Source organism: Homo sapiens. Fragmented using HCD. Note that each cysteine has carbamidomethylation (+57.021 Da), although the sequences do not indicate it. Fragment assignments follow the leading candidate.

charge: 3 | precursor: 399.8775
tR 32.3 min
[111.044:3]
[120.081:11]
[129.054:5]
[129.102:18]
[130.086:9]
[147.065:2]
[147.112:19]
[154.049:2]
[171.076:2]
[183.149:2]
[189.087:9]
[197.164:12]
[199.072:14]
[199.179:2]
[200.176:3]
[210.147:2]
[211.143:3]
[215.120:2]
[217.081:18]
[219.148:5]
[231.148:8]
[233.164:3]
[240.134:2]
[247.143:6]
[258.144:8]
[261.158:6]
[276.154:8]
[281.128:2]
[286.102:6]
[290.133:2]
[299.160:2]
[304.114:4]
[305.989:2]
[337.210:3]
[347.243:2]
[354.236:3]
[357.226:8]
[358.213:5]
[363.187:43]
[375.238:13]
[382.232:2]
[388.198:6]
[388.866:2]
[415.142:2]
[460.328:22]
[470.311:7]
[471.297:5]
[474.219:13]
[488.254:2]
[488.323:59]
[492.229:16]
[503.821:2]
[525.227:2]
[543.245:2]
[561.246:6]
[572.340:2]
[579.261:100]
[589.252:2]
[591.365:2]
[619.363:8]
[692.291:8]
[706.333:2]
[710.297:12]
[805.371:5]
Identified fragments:
147.112: y1+ +K
276.154: y2+ +E
363.187: y3+ +S
492.229: y4+ +E
579.261: y5+ +S
290.133: y5++
710.297: y6+ +M
375.238: b3+ +KVF
488.323: b4+ +L
619.363: b5+ +M
129.102: y1-H2O+
130.086: y1-NH3+
258.144: y2-H2O+
474.219: y4-H2O+
561.246: y5-H2O+
281.128: y5-H2O++
692.291: y6-H2O+
805.371: y7-H2O+
211.143: b2-NH3+
357.226: b3-H2O+
358.213: b3-NH3+
470.311: b4-H2O+
471.297: b4-NH3+
200.176: a2+
347.243: a3+
460.328: a4+
591.365: a5+
189.087: int. SE-CO
199.072: int. SE-H2O
217.081: int. SE
219.148: int. VF-CO
233.164: int. FL-CO
247.143: int. VF
261.158: int. FL
286.102: int. SES-H2O
304.114: int. SES
120.081: F immonium
Sequence: KVFLMSESEK (confident)
Modifications: none; Chemical formula: C53H88N12O17S; Monoisotopic mass: 1196.6111 Da; Explained intensity: 87%; Source protein: Probable ATP-dependent RNA helicase DDX23 (DDX23, Q9BUQ8); Residues: 642-651; Precursor neutral mass: 1196.611 Da